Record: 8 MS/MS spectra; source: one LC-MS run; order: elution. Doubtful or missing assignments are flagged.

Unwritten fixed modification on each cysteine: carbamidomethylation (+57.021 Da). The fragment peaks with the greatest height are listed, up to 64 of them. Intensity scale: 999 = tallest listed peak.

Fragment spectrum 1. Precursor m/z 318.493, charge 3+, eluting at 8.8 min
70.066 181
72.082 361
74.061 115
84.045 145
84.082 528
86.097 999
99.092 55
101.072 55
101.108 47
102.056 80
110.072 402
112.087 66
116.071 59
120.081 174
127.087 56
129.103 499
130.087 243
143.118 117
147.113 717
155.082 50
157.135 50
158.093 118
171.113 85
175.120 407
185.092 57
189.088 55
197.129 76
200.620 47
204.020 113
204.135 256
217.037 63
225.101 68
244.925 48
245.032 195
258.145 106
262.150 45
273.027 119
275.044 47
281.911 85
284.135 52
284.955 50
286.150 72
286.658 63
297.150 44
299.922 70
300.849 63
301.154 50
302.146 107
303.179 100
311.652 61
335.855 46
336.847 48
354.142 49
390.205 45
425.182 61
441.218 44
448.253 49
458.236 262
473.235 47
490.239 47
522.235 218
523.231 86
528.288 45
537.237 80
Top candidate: unidentified

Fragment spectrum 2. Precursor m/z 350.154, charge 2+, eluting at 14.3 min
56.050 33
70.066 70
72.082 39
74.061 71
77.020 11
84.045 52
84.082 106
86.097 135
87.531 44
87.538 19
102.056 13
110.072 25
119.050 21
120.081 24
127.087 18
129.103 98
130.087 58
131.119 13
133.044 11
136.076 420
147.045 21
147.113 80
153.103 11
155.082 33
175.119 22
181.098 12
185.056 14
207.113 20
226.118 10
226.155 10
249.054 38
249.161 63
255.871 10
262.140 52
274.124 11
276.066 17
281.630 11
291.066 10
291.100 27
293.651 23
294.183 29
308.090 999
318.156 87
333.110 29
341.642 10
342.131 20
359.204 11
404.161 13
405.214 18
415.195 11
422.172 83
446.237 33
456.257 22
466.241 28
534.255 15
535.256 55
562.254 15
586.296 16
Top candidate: not identified

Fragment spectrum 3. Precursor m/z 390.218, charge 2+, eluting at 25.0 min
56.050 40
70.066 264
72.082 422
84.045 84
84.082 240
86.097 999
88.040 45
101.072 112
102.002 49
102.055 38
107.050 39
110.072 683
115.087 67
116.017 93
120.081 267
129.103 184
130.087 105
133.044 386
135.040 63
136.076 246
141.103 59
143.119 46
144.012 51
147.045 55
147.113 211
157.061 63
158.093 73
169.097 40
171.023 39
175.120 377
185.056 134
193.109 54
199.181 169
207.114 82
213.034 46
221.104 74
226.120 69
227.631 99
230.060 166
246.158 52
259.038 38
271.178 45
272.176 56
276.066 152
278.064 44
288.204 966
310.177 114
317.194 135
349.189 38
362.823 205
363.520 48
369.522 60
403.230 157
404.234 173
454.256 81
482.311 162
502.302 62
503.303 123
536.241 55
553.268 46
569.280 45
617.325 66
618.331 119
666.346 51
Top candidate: unknown

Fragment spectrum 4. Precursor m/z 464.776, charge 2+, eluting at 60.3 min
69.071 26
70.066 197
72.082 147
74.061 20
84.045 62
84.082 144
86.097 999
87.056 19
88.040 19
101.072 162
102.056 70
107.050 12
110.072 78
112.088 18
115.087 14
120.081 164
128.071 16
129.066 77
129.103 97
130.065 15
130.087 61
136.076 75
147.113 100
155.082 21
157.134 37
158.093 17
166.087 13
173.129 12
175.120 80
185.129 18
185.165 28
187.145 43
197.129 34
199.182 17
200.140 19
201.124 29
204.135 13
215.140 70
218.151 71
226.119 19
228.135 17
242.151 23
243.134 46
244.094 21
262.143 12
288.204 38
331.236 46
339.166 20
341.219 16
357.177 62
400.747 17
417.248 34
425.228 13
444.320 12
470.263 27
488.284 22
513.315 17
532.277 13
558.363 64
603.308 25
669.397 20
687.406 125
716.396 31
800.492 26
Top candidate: GAIENLLAK
Reliability: very high
Peak annotations:
immonium L/I: 86.097
a2+: 101.072
immonium K-NH3: 84.082
y6+: 687.406
y1+: 147.113
y1-H2O+: 129.103
b2+: 129.066
y2+: 218.151
IE-CO internal: 215.140
immonium E: 102.056
y5+: 558.363
IEN internal: 357.177
immonium E-H2O: 84.045
y1-NH3+: 130.087
y3+: 331.236
IE internal: 243.134
AI-CO internal: 157.134
y2-NH3+: 201.124
IENL internal: 470.263
y7+: 800.492
b3+: 242.151
EN internal: 244.094
y6-H2O+: 669.397
IEN-H2O internal: 339.166
immonium N: 87.056
y2-H2O+: 200.140
AI internal: 185.129
NL internal: 228.135
y7++: 400.747
NLL internal: 341.219
y4+: 444.320

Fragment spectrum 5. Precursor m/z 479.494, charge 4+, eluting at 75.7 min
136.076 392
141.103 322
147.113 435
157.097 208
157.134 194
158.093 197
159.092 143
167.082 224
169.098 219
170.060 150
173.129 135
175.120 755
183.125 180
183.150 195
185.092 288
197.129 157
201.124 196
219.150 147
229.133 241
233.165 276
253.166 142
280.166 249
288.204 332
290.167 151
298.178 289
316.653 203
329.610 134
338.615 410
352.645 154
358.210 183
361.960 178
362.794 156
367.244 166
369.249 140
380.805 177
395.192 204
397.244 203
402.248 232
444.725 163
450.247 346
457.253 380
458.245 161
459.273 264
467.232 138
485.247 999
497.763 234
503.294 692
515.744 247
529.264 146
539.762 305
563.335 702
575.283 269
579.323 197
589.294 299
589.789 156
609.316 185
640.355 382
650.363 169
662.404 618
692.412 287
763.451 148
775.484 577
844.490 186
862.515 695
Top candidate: no reliable match

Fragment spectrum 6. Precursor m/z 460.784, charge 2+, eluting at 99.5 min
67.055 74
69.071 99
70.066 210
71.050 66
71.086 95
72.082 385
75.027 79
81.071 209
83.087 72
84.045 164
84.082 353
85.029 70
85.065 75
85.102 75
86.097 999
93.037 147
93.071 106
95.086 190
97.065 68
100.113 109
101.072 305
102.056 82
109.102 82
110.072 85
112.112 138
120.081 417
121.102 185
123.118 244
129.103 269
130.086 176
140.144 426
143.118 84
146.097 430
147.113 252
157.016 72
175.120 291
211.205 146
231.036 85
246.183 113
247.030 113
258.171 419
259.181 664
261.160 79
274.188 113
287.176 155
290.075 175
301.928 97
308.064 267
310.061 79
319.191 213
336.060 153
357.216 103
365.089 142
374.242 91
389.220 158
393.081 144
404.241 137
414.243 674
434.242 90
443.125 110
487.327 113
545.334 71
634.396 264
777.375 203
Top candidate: unidentified

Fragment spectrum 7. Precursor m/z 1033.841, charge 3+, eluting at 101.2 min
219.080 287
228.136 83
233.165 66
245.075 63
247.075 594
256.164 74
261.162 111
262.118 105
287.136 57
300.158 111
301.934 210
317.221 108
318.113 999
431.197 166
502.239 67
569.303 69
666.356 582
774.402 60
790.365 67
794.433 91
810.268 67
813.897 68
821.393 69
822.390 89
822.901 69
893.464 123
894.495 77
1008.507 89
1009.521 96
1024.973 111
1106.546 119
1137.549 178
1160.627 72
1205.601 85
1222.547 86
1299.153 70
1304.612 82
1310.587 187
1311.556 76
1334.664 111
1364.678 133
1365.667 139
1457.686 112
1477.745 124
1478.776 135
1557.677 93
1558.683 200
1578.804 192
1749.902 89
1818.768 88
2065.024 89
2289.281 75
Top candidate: unassigned

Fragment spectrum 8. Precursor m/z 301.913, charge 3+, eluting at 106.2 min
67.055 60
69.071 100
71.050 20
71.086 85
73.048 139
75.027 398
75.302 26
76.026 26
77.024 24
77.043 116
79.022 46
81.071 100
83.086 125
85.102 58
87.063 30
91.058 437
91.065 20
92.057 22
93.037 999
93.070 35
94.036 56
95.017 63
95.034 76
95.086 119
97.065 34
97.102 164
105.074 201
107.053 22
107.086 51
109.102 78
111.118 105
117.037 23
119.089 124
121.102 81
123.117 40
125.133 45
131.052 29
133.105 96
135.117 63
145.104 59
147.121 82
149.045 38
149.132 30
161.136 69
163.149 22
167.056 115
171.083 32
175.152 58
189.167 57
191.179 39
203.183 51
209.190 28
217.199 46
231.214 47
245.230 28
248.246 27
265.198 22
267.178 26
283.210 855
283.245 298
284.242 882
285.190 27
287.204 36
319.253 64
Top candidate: no reliable match

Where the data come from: The sample under study is from Homo sapiens. Conditions of this sample: time: 3 h; method: label-free. Digested with trypsin. The fragments were produced by HCD.